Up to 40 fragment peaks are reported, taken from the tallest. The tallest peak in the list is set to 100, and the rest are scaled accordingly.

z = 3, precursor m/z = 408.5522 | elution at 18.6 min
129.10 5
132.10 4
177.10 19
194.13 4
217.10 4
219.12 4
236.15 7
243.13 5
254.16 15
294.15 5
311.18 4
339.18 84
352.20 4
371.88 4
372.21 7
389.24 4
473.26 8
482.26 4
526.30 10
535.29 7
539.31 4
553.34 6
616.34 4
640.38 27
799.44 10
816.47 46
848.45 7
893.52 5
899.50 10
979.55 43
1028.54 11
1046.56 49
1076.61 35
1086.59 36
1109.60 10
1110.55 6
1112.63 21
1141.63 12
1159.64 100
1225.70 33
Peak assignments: 132.10 (y1), 217.10 (a2), 243.13 (y2-H2O), 372.21 (y3-NH3), 389.24 (y3), 473.26 (b8-H2O++), 482.26 (b8++), 526.30 (y4), 899.50 (b8-CH4SO), 979.55 (y8), 1028.54 (b9-CH4SO), 1076.61 (y9)
Best candidate: M[Oxidation]PPEKVHKEL
Confidence: confident, 99%
Other possibilities: none
Chemical formula: C54H90N14O16S
Bond coverage: 6 of 9
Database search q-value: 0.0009
Protein: MKI67 FHA domain-interacting nucleolar phosphoprotein (NIFK, Q9BYG3)
Protein's organism: Homo sapiens
Precursor neutral mass: 1222.635 Da
Order taken from the database: P3-V6

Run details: Species: Homo sapiens. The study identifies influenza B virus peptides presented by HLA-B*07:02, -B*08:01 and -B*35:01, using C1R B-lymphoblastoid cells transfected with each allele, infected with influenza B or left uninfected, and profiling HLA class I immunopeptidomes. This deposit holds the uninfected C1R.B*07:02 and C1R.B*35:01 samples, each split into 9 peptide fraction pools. Digestion protocol: none (no protease). The experiment used Q Exactive as its mass spectrometer.